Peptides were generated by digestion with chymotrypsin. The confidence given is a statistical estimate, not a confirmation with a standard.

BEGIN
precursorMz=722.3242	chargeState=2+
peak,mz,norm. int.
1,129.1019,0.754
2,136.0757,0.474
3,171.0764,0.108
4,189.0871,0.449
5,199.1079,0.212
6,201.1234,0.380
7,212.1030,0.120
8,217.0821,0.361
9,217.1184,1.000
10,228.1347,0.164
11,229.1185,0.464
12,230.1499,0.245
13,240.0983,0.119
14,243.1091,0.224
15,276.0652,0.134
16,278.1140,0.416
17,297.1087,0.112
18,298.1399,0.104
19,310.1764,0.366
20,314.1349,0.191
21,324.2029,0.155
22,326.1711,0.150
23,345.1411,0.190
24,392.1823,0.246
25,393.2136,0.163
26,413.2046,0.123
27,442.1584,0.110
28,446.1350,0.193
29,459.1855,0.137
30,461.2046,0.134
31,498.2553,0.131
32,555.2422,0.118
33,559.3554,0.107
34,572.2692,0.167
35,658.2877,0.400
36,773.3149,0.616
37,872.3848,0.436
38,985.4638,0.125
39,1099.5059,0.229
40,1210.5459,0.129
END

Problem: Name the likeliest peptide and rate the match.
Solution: SEQNLVDC(cam)STKY (prob. 0.99)

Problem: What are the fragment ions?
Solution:
| m/z | ion |
|---|---|
| 136.0757 | imm Y |
| 189.0871 | a_2 |
| 217.0821 | b_2 |
| 228.1347 | internal-NL |
| 230.1499 | internal-TK |
| 243.1091 | internal-QN |
| 276.0652 | internal-DC(cam) |
| 310.1764 | y_2 |
| 345.1411 | b_3 |
| 393.2136 | y_3-H2O |
| 442.1584 | b_4-NH3 |
| 459.1855 | b_4 |
| 498.2553 | y_4 |
| 555.2422 | b_5-NH3 |
| 572.2692 | b_5 |
| 658.2877 | y_5 |
| 773.3149 | y_6 |
| 872.3848 | y_7 |
| 985.4638 | y_8 |
| 1099.5059 | y_9 |
| 1210.5459 | y_10-NH3 |